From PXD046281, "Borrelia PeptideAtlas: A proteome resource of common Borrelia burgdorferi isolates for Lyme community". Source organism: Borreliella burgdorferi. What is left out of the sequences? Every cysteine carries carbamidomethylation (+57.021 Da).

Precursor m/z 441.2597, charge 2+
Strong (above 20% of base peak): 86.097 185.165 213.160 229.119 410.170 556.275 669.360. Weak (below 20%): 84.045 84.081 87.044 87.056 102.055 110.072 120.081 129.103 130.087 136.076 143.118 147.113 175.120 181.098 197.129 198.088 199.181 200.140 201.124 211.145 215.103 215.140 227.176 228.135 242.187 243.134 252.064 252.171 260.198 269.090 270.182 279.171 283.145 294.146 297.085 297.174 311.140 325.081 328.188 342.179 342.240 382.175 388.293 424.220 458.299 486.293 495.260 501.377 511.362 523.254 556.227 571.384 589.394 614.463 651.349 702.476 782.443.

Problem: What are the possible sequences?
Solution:
1. FFN(+0.98)LVLK, 0.99

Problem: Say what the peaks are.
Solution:
| m/z | ion |
|---|---|
| 84.081 | immonium K-NH3 |
| 86.097 | immonium L/I |
| 120.081 | immonium F |
| 129.103 | y1-H2O |
| 130.087 | y1-NH3 |
| 147.113 | y1 |
| 242.187 | y2-H2O |
| 260.198 | y2 |
| 328.188 | internal N(+0.98)LV |
| 342.240 | y3-NH3 |
| 382.175 | a3 |
| 410.170 | b3 |
| 495.260 | a4 |
| 523.254 | b4 |